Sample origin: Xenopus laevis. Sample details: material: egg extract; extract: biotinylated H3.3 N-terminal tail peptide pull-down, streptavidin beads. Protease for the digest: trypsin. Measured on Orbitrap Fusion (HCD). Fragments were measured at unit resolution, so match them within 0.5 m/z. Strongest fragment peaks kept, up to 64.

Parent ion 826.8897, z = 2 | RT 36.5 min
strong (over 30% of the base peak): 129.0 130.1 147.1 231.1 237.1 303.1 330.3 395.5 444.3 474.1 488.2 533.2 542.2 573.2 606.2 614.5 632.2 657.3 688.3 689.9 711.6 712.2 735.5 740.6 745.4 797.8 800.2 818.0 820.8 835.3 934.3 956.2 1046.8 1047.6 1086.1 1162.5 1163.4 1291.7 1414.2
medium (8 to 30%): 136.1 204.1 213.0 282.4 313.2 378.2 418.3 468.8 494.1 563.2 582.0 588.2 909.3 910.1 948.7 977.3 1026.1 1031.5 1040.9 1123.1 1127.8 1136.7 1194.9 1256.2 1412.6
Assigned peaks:
y1+	147.1
y2+	204.1
y3+	303.1
y4+	418.3
y5+	533.2
y8+	835.3
y9+	934.3
y11+	1162.5
y11++	582.0
y12+	1291.7
b2+	231.1
b5+	606.2
y1-H2O+	129.0
b2-H2O+	213.0
b5-H2O+	588.2
b7-H2O+	800.2
parent-H2O++	818.0
Candidate: TEMEDLVSSKDDVGK - almost certain
Modifications: none
Elemental formula: C67H113N17O29S
Calculated monoisotopic mass: 1651.7611 Da
Error: +2.3 ppm
Bonds covered: 11 of 14
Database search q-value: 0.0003
Order taken from the database: T1-E2, S8-K10